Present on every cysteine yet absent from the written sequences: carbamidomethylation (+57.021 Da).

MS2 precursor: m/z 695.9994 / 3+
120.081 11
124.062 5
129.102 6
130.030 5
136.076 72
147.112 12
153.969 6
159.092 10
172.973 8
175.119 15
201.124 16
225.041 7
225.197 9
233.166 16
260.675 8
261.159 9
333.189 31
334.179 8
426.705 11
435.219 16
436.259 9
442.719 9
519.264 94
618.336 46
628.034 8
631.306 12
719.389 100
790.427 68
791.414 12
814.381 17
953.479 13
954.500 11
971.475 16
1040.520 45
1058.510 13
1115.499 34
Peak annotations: 120.081 is immonium F, 136.076 is immonium Y, 159.092 is immonium W, 175.119 is y_1, 201.124 is TV internal, 233.166 is a_2, 261.159 is b_2, 333.189 is y_3, 519.264 is y_4, 618.336 is y_5, 719.389 is y_6, 790.427 is y_7, 814.381 is b_7, 953.479 is y_8, 1040.520 is y_9, 1115.499 is b_10-H2O
Sequence: LFTSHNNMTSYATVWASR (0.99)
Modifications: none | Monoisotopic mass: 2084.9738 Da | Precursor mass error: +1.2 ppm | Share of listed intensity explained: 76% | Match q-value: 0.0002

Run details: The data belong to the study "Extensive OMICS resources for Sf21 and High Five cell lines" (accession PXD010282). Species listed for the study: Spodoptera frugiperda and Trichoplusia ni. Experimental condition: strain: High Five; material: cells; extract: tryptic peptides, high pH reversed-phase prefractionated; method: MaxQuant Andromeda peak list, HCD FTMS. The digest was prepared with trypsin. Processing: isotope clusters collapsed and converted to charge 1; other peaks left as measured.